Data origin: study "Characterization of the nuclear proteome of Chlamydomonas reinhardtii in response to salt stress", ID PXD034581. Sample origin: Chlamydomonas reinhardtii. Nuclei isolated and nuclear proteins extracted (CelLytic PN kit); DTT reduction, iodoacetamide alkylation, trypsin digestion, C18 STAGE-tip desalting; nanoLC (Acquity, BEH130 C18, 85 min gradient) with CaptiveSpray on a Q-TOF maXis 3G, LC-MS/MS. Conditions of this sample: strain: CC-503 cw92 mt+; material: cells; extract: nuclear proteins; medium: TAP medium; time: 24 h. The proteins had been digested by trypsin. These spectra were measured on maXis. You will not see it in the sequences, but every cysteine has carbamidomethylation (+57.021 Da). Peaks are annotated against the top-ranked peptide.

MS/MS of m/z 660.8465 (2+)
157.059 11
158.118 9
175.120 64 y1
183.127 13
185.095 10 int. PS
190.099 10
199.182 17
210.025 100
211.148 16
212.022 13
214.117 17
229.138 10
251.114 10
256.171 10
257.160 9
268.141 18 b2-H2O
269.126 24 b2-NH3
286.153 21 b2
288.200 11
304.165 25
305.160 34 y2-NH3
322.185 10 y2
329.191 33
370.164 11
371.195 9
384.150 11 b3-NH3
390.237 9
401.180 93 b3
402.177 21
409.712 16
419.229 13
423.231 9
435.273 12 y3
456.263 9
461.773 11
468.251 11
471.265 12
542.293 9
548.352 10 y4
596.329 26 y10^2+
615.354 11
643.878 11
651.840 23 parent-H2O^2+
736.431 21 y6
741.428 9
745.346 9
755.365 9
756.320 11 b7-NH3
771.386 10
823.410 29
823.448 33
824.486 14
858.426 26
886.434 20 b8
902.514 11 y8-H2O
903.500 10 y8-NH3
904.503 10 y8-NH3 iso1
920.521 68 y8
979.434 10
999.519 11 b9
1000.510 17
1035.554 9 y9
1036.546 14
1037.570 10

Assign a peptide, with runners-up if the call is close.
- ERDPSTSLLFR | 99%